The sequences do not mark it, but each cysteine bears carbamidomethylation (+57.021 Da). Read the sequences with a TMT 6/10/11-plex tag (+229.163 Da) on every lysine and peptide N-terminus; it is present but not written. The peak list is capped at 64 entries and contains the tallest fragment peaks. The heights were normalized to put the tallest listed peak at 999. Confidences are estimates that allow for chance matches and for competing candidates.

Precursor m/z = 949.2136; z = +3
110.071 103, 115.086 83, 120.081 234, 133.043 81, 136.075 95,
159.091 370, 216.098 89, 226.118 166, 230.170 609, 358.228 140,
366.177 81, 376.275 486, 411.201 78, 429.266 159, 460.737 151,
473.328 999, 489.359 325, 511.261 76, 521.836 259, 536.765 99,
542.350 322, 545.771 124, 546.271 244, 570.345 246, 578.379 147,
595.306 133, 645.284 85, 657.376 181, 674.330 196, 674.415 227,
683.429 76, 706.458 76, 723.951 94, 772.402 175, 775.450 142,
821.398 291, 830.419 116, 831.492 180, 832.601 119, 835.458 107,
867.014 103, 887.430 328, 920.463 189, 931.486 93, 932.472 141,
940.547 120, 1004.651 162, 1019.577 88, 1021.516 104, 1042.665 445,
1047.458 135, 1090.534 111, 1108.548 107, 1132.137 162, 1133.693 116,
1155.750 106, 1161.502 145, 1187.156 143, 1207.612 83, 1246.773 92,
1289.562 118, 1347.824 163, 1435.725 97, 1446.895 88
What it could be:
1. NSDQFVTSVLDGVVLPKDPK (99%)
Modifications: only the fixed ones
Chemical formula: C120[13C]12H216N27[15N]3O38
Calculated mass: 2844.6205 Da
Backbone bonds with an ion: 12 of 19
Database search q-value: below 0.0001
From protein: Carboxylesterase 1F (Ces1f, Q91WU0)
Location: 313-332
Residues whose order the peaks leave open: N1-D3, L10-D11, G12-V14, P16-D18
Annotation:
immonium F: 120.081
tag ion: 230.170
y1: 376.275
y2: 473.328
y5^2: 521.836
b3: 546.271
y3-H2O: 570.345
y6^2: 578.379
b4: 674.330
int LPKD: 683.429
b5: 821.398
b6: 920.463
b7: 1021.516
y5: 1042.665
b8-H2O: 1090.534
b8: 1108.548
y6: 1155.750
b18^2: 1187.156
b9: 1207.612
b11: 1435.725

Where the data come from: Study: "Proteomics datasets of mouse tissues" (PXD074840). The biological source of the sample is Mus musculus. Enzyme used for proteolysis: trypsin. Spectra were acquired by HCD fragmentation; the instrument was Orbitrap Exploris 240.